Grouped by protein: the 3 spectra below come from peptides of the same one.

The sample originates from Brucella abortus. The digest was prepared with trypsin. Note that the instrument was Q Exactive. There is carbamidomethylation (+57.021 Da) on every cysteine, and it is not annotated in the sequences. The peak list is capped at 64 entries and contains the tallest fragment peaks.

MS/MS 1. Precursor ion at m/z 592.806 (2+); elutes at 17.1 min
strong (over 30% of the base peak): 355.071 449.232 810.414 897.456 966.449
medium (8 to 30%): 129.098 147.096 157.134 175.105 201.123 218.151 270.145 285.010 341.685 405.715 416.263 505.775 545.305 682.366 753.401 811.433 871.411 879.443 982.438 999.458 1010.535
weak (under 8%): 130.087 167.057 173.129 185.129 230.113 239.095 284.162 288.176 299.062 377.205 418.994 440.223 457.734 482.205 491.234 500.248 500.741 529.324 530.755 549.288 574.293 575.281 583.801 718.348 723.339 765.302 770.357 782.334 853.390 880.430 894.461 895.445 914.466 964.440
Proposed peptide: SSISGAHEQLR
Conf.: 0.99
Fragment ions:
y3	416.263
y4	545.305
y5	682.366
y5++	341.685
y6	753.401
y6++	377.205
y7	810.414
y7++	405.715
y8	897.456
y8++	449.232
y9	1010.535
y9++	505.775
y10++	549.288
y8-H2O	879.443
y8-NH3	880.430
y8-H2O++	440.223
b3-H2O	270.145
parent-H2O++	583.801
int. SI-CO	173.129
int. SI	201.123

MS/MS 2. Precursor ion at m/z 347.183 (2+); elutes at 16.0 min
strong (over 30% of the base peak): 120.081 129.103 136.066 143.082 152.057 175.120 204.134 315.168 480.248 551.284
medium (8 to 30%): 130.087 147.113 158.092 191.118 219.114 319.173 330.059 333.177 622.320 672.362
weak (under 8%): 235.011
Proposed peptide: AAAFEGK
Conf.: 0.99
Fragment ions:
y1	147.113
y2	204.134
y3	333.177
y4	480.248
y5	551.284
y6	622.320
b2	143.082
y1-H2O	129.103
y1-NH3	130.087
y3-H2O	315.168
int. AF-CO	191.118
int. AF	219.114
imm. F	120.081

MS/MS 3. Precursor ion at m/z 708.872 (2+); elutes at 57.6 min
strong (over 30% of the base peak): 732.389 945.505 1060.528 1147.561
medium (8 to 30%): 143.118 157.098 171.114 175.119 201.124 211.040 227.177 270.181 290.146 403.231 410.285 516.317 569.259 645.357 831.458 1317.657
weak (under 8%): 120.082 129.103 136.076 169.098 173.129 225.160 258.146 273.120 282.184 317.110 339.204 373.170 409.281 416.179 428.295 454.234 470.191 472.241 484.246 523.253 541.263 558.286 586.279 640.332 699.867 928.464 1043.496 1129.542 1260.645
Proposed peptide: VGLSDNVSELIDR
Conf.: 0.99
Fragment ions:
y1	175.119
y2	290.146
y3	403.231
y4	516.317
y5	645.357
y6	732.389
y7	831.458
y8	945.505
y9	1060.528
y10	1147.561
y11	1260.645
y12	1317.657
b2	157.098
b3	270.181
b5	472.241
b6	586.279
y2-NH3	273.120
y9-NH3	1043.496
y10-H2O	1129.542
b4-H2O	339.204
b5-H2O	454.234
b6-NH3	569.259
a2	129.103
a6	558.286
parent-H2O++	699.867
int. GL-CO	143.118
int. GL	171.114
int. LS-CO	173.129
int. LS	201.124
int. LI	227.177
int. GLS	258.146
int. SDN	317.110
int. GLSD	373.170
int. SDNV	416.179

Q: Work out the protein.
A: Kinesin (BruAb1_1029, Q57DA5).